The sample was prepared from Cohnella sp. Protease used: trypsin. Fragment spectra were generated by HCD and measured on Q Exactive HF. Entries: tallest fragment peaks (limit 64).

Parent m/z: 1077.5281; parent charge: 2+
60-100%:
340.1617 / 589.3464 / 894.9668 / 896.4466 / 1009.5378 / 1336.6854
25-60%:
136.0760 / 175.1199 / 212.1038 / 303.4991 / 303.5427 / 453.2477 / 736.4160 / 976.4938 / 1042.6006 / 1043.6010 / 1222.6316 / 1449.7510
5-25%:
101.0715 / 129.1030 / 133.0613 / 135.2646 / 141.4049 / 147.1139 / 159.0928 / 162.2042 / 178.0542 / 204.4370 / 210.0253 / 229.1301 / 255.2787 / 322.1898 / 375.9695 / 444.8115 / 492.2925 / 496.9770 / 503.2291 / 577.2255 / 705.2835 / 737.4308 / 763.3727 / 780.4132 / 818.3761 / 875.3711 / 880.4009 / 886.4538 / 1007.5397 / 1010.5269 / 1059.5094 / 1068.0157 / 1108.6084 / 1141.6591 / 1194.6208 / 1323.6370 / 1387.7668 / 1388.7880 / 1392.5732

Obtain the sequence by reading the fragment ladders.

Precursor at m/z 1077.5281 and 2+, hence neutral mass 2153.042 Da.

Start at 19.018 (water plus a proton) and follow the y series from the C-terminus:
y1 175.1199: +156.1021 = R
y2 322.1898: +147.0699 = F
y4 492.2925: +170.1027 = perhaps A + V, or G + L/I (order unknown)
y5 589.3464: +97.0539 = P
y6 736.4160: +147.0696 = F
y7 896.4466: +160.0306 = C(+57.02)
y8 1009.5378: +113.0912 = L/I
y9 1108.6084: +99.0706 = V
y10 1222.6316: +114.0232 = N
y11 1336.6854: +114.0538 = N
y12 1449.7510: +113.0656 = L/I
MH+ minus the last y ion: 704.30 = residues left unassigned

From a start of one proton (1.007), the b ions read from the N-terminal end:
b 577.2255: +576.2182 = residues left unassigned
b 705.2835: +128.0580 = Q
b 818.3761: +113.0926 = L/I

Together the steps give [576.2182 Da]QLNNVLC[Carbamidomethyl]FP[170.1027 Da]FR, with each open stretch written as its mass. L stands for leucine or isoleucine, which have the same mass.

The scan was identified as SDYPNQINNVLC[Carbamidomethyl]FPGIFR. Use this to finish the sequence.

SDYPN accounts for the 576.2182 gap (calc. 576.218).
GI accounts for the 170.1027 gap (calc. 170.106).
Its calculated mass is 2153.036 Da, and the precursor gives 2153.042.

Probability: 0.99
Assigned peaks: y5 at 589.3464; y11 at 1336.6854; y8 at 1009.5378; y15++ at 894.9668; int(PNQ) at 340.1617; y7 at 896.4466; y12 at 1449.7510; y6 at 736.4160; y10 at 1222.6316; y16++ at 976.4938; int(PN) at 212.1038; y1 at 175.1199; int(PNQI) at 453.2477; imm. Y at 136.0760; y15-NH3++ at 886.4538; y2 at 322.1898; y9 at 1108.6084; b7 at 818.3761; b6 at 705.2835; b5 at 577.2255; y4 at 492.2925; imm. Q at 101.0715; int(YPNQ) at 503.2291